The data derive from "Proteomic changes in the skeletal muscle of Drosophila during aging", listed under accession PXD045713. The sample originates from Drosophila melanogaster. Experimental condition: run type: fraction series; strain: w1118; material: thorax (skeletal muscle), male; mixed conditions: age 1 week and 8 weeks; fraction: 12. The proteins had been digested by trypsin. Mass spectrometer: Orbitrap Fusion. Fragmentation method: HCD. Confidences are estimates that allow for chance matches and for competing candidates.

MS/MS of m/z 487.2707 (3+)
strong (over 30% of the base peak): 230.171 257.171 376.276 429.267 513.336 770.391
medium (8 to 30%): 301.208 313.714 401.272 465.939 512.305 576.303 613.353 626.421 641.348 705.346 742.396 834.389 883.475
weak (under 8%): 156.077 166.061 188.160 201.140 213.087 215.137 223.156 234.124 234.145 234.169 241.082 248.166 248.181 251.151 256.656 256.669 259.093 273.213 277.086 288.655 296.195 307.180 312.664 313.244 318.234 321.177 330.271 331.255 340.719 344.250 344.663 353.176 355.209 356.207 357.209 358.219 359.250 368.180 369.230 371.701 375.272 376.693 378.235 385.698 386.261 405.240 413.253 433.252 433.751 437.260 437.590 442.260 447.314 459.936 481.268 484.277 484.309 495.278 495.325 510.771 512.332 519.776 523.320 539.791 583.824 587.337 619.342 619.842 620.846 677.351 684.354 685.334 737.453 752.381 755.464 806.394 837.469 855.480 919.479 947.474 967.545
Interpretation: [TMT6plex]-AQM[Oxidation]EELHK[TMT6plex]
Conf.: 99%
Calculated mass: 1458.7906 Da | Backbone bonds with an ion: 7 of 7 | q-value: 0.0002 | Protein match: Mitochondrial import receptor subunit TOM22 homolog (mge, Q9VZL1) | Protein positions: 114-121 | Protein's organism: Drosophila melanogaster | Order not shown by the fragments: none
Peak annotations: y1+ (376.28) | y2++ (257.17) | y2+ (513.34) | b5-CH4SO+ (770.39) | b2+ (429.27) | cleaved tag (230.17) | b4-CH4SO+ (641.35) | precursor-CH4SO+++ (465.94) | b3-CH4SO+ (512.31) | y3+ (626.42) | b5+ (834.39) | b4+ (705.35) | b1+ (301.21) | b6-CH4SO+ (883.48) | b3+ (576.30) | y3++ (313.71) | a2+ (401.27) | a1+ (273.21) | y4+ (755.46) | a5+ (806.39) | internal LH (251.15) | y4-H2O++ (369.23) | b6+ (947.47) | internal EE-H2O (241.08) | a4+ (677.35) | y2-H2O+ (495.33) | y5-H2O++ (433.75) | internal EE (259.09) | internal LH-CO (223.16) | y4-H2O+ (737.45) | y1-NH3+ (359.25) | a6+ (919.48) | internal M[Oxidation]E (277.09) | y4++ (378.24) | y6-CH4SO+ (967.55) | precursor-H2O+++ (481.27)